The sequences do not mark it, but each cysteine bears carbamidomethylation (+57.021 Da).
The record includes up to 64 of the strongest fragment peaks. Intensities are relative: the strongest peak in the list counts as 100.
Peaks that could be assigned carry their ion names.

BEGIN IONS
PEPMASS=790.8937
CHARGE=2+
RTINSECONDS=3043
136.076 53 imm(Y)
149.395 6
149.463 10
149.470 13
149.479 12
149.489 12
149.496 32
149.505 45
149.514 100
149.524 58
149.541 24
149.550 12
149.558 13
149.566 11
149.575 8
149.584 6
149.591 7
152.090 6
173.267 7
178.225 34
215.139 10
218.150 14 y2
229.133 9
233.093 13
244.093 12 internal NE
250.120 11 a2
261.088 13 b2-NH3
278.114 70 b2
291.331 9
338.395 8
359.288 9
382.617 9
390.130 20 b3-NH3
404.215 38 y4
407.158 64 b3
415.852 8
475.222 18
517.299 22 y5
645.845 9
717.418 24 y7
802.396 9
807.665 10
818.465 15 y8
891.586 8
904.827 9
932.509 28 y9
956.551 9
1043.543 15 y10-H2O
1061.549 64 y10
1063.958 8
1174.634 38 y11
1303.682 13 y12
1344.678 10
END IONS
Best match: YNEIENTSLIGEAK
Assignment confidence: very strong
Runners-up: none
Precursor error: -0.1 ppm | Share of listed intensity explained: 47% | Bonds covered: 9 of 13 | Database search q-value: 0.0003 | Source protein: SNF2 helicase, putative (PBANKA_0508100, A0A509AG56) | Residues: 1267-1280 | Order not fixed by the main ion series: Y1-N2, S8-L9, G11-E12, A13-K14

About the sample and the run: Source organism: Plasmodium berghei ANKA. The study examines how the cGMP-dependent protein kinase PKG controls calcium signals in malaria parasites through its partner protein ICM1. Phosphoproteomic analysis in Plasmodium berghei gametocytes maps a densely phosphorylated ICM1 region whose phosphorylation depends on PKG activity. Recorded for this sample: strain: ANKA. Peptides were produced with trypsin as the protease. Acquisition instrument: Orbitrap Fusion Lumos.